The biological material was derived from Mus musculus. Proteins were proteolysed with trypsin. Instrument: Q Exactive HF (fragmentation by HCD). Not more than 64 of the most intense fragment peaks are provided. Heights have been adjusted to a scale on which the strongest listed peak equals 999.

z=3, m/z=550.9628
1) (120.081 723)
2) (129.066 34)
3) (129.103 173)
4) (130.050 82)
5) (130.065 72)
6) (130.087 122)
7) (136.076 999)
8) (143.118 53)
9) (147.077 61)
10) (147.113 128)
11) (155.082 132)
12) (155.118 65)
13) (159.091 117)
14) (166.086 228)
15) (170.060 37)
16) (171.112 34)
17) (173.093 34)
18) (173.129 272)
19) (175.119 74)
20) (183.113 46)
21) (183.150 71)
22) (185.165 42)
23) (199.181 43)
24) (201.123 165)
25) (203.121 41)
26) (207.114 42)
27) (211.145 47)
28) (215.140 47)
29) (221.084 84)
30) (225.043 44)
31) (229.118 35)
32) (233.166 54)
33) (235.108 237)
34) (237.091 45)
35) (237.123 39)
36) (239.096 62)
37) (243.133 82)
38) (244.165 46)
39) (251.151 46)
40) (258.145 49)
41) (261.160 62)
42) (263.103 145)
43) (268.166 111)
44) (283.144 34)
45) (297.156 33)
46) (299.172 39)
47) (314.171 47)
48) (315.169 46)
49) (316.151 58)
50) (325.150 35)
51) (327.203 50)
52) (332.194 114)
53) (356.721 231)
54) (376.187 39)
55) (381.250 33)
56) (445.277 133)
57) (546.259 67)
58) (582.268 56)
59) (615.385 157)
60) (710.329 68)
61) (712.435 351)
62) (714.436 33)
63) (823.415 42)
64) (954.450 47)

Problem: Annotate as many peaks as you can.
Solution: y1+ = 147.11, y3+ = 332.19, y4+ = 445.28, y6+ = 615.39, y7+ = 712.44, y7++ = 356.72, b2+ = 201.12, b3+ = 316.15, y1-H2O+ = 129.10, y1-NH3+ = 130.09, y2-NH3+ = 258.15, y3-NH3+ = 315.17, b2-H2O+ = 183.11, a2+ = 173.13, int GI-CO = 143.12, int PG = 155.08, int GI = 171.11, int AY-CO = 207.11, int LE-CO = 215.14, int FL-CO = 233.17, int AY = 235.11, int LE = 243.13, int FL = 261.16, int DF = 263.10, int PGI = 268.17, int LGQ = 299.17, int LEA = 314.17, int DFL = 376.19, int PGIL = 381.25, imm. F = 120.08, imm. Y = 136.08

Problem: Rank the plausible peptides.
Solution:
* TVDFLEAYPGILGQK (99%)

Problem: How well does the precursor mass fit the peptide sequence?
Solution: Calculated m/z 550.9628 implies an error of +0.1 ppm.